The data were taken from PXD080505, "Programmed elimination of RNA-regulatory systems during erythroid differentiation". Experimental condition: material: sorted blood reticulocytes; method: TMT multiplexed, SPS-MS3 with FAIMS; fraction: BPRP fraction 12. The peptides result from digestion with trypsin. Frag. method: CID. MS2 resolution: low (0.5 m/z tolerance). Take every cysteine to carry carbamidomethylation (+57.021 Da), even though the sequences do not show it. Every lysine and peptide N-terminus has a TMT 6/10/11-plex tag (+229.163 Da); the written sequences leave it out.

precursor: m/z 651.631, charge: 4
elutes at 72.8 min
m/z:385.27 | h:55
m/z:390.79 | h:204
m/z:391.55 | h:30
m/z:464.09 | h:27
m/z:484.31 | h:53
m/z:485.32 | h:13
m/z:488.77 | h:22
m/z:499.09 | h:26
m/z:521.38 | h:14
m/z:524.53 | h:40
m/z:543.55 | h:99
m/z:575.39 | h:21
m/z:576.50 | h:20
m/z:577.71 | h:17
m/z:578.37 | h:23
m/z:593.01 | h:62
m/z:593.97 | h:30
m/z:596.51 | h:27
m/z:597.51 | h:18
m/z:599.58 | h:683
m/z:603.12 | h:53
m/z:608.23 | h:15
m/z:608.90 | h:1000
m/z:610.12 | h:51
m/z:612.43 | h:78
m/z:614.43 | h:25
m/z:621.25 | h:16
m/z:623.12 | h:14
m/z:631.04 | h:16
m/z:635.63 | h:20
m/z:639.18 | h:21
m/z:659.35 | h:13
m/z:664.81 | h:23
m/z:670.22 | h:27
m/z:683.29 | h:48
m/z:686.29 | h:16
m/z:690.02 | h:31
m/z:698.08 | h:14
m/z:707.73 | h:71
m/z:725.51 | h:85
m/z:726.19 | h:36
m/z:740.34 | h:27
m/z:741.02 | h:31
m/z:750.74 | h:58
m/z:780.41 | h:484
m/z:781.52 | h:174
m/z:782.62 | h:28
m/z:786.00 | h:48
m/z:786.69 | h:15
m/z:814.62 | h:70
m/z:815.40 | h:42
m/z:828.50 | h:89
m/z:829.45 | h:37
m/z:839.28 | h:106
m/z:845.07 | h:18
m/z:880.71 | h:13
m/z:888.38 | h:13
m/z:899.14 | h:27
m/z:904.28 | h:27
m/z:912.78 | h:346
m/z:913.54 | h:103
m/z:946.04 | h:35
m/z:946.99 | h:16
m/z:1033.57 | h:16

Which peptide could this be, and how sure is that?
VLATVDVNLAHHAGPVPAQVPLR
Estimated probability: 0.99

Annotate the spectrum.
y3 385.27; y4 484.31; y5 612.43; y7 780.41; y7^2 390.79; y9^2 488.77; y13^2 690.02; y14^2 725.51; y16^2 839.28; y18^2 946.04; b4 614.43; b6 828.50; b13^2 786.00; b14^2 814.62; b14^3 543.55; b16^2 912.78; b16^3 608.90; y7 13C 781.52; b6 13C 829.45

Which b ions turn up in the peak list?
b4, b6, b13, b14 and b16.

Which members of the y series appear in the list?
y3, y4, y5, y7, y9, y13, y14, y16 and y18.

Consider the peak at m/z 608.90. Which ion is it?
m/z 608.90: b16^3, the first 16 residues (VLATVDVNLAHHAGPV), charge 3+.

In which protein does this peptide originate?
EH domain-binding protein 1-like protein 1 (Ehbp1l1, Q99MS7, Mus musculus), residues 112 to 134.